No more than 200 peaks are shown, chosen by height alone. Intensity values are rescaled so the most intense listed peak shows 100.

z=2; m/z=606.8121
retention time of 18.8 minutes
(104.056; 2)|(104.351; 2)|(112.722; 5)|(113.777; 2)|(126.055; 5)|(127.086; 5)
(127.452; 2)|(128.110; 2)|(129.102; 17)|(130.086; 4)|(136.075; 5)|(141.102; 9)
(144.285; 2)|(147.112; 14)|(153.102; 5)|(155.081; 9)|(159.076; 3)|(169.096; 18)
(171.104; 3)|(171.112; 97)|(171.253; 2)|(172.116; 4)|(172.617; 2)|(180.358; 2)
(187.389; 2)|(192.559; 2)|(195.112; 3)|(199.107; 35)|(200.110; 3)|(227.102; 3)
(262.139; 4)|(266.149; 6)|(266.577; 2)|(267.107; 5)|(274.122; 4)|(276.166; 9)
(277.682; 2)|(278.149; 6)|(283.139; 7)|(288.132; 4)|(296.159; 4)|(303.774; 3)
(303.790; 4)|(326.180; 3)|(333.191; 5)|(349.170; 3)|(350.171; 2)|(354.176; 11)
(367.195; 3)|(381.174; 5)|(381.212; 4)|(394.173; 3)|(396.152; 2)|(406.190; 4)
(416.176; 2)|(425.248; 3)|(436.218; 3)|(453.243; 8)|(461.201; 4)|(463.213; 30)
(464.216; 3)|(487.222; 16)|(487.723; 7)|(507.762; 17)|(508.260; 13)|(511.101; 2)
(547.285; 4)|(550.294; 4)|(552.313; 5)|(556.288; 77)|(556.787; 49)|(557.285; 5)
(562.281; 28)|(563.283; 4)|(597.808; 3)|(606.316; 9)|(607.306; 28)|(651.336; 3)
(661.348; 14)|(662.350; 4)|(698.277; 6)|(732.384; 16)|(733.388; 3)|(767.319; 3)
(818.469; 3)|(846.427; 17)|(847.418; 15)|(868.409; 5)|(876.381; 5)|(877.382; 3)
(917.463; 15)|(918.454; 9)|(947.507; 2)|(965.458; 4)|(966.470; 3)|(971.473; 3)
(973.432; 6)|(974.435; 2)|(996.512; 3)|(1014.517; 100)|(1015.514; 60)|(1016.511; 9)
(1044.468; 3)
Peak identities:
- y1+ +K, 147.112
- y2+ +D, 262.139
- y3+ +S, 349.170
- y4+ +G, 406.190
- y5+ +G, 463.213
- y6+ +V, 562.281
- y7+ +V, 661.348
- y8+ +A, 732.384
- y9+ +N, 846.427
- y10+ +A, 917.463
- y11+ +P, 1014.517
- y11++, 507.762
- y12++ +P, 556.288
- b2+ +TP, 199.107
- b3+ +P, 296.159
- b4+ +A, 367.195
- y1-H2O+, 129.102
- y1-NH3+, 130.086
- y11-H2O+, 996.512
- y12-H2O++, 547.285
- b3-H2O+, 278.149
- a2+, 171.112
- parent-H2O++, 597.808
- PA-CO internal, 141.102
- PA internal, 169.096
- PP internal, 195.112
- PPA internal, 266.149
- PAN internal, 283.139
- PANA internal, 354.176
- PANAV internal, 453.243
- PPANAV internal, 550.294
- PANAVV internal, 552.313
- a2+ isotope, 172.116
- b2+ isotope, 200.110
- y5+ isotope, 464.216
- y11++ isotope, 508.260
- y12++ isotope, 556.787
- y12++ 2nd isotope, 557.285
- y6+ isotope, 563.283
- y7+ isotope, 662.350
- y8+ isotope, 733.388
- y11+ isotope, 1015.514
- y11+ 2nd isotope, 1016.511
Interpretation: TPPANAVVGGSDK (near certain, 99%)
Formula: C51H85N15O19
Precursor error: -4.1 ppm
Explained intensity: 73%
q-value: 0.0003
Source protein: Natterin-4-like (LOC116306141, A0A6P8IY19)
Location: 111-123
Precursor neutral mass: 1211.610 Da
Order not fixed by the main ion series: none

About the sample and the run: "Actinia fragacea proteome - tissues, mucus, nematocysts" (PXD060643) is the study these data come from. Taxonomy: Actinia fragacea. The protease used was trypsin. Fragmentation by HCD; spectra measured on Q Exactive HF.